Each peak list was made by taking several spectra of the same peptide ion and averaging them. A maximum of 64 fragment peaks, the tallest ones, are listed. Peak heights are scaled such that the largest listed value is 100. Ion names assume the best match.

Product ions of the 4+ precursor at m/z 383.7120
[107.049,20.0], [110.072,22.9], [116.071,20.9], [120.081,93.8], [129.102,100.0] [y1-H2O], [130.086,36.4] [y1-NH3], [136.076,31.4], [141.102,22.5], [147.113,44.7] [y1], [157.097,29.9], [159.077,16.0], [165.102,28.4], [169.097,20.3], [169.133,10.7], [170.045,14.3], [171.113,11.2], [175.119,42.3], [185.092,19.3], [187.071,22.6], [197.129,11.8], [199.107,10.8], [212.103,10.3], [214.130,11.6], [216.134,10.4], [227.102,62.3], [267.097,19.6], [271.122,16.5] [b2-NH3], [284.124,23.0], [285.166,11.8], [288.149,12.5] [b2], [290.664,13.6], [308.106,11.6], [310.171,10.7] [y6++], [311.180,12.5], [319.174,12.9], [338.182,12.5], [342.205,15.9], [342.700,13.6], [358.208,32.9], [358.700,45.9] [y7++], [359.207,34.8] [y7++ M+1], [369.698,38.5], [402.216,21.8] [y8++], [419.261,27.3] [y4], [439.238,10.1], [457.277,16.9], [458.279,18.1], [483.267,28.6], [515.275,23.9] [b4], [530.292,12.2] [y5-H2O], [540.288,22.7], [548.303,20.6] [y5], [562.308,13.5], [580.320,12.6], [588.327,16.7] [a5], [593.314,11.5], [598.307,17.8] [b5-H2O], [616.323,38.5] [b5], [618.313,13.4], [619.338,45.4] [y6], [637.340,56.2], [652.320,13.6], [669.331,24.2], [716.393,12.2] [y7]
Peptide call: MRLNTLSPAEGSKK
Chance of being right: 99%
Mods: none
Taxon: Escherichia coli
Residues the ladder does not order: M1-R2, L3-N4, G11-K13

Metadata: Organism(s): Escherichia coli. Fragmentation = HCD.